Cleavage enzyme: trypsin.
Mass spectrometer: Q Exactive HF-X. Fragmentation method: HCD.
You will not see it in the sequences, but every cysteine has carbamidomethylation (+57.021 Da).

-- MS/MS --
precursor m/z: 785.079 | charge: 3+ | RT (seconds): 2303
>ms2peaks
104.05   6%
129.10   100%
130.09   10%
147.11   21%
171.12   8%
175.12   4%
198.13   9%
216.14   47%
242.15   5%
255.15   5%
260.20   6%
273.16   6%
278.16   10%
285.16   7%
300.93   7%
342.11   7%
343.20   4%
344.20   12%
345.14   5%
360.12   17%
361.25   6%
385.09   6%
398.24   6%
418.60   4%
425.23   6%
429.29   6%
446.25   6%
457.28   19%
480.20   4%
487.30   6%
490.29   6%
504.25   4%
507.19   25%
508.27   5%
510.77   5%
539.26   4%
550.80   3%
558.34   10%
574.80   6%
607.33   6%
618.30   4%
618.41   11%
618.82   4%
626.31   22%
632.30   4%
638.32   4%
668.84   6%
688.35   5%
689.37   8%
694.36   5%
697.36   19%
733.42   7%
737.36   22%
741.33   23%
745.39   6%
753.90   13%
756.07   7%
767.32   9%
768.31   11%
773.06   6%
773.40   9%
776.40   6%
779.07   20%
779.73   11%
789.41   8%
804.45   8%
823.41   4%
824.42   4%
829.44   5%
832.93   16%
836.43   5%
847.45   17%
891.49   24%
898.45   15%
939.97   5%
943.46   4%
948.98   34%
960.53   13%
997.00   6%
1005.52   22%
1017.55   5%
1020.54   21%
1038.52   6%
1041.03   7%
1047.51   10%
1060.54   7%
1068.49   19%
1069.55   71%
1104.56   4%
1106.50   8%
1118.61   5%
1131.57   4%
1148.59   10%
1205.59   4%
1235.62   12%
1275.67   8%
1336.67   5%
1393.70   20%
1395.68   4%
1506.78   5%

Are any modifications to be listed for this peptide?
No, nothing to report.

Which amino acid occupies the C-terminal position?
K, lysine.

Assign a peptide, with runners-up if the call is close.
SKGALTMSAIGTSQESADKETIK
P(correct): 0.99
Not ruled out: none found

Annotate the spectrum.
  147.11 y1+
  260.20 y2+
  361.25 y3+
  490.29 y4+
  733.42 y6+
  804.45 y7+
  891.49 y8+
  446.25 y8++
  1020.54 y9+
  510.77 y9++
  1148.59 y10+
  574.80 y10++
  1235.62 y11+
  1336.67 y12+
  668.84 y12++
  1393.70 y13+
  697.36 y13++
  1506.78 y14+
  753.90 y14++
  789.41 y15++
  832.93 y16++
  898.45 y17++
  948.98 y18++
  1005.52 y19++
  1041.03 y20++
  694.36 y20+++
  1069.55 y21++
  756.07 y22+++
  216.14 b2+
  273.16 b3+
  344.20 b4+
  457.28 b5+
  558.34 b6+
  689.37 b7+
  776.40 b8+
  847.45 b9+
  960.53 b10+
  1017.55 b11+
  1118.61 b12+
  1047.51 b21++
  129.10 y1-H2O+
  130.09 y1-NH3+
  1131.57 y10-NH3+
  688.35 y13-H2O++
  745.39 y14-NH3++
  824.42 y16-NH3++
  939.97 y18-H2O++
  997.00 y19-NH3++
  1060.54 y21-H2O++
  198.13 b2-H2O+
  255.15 b3-H2O+
  829.44 b9-H2O+
  550.80 b12-H2O++
  1038.52 b21-H2O++
  429.29 a5+
  779.07 parent-H2O+++
  171.12 internal-IG
  242.15 internal-GAL
  343.20 internal-GALT
  345.14 internal-SQE
  104.05 M immonium